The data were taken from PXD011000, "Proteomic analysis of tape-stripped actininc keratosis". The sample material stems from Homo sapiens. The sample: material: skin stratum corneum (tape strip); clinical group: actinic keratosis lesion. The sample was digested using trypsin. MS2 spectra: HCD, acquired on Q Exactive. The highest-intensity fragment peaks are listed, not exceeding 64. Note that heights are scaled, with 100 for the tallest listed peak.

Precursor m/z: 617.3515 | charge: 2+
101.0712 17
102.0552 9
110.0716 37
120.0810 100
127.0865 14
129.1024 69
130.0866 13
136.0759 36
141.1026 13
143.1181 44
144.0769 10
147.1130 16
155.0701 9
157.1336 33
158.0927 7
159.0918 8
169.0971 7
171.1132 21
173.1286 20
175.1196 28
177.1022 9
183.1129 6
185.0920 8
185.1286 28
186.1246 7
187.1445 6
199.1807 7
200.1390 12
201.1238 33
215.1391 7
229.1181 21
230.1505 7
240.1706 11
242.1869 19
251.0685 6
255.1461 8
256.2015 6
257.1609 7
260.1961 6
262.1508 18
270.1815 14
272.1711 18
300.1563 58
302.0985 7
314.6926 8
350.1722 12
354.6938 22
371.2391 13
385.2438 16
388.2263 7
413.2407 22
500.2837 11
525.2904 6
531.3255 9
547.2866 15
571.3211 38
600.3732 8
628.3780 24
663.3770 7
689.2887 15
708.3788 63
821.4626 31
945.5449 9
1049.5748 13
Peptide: ALDILHAEVPR
ID confidence: 0.99
Formula: C55H92N16O16; Calculated mass: 1232.6877 Da; Precursor error: +0.6 ppm; Intensity explained: 39%; Protein match: Phospholipase B1, membrane-associated (PLB1, Q6P1J6); Species: Homo sapiens; Measured neutral mass: 1232.688 Da
Marked peaks: 175.1196 y1; 272.1711 y2; 371.2391 y3; 500.2837 y4; 571.3211 y5; 708.3788 y6; 354.6938 y6^2+; 821.4626 y7; 1049.5748 y9; 525.2904 y9^2+; 185.1286 b2; 300.1563 b3; 413.2407 b4; 663.3770 b6; 158.0927 y1-NH3; 255.1461 y2-NH3; 157.1336 a2; 385.2438 a4; 102.0552 immonium E; 110.0716 immonium H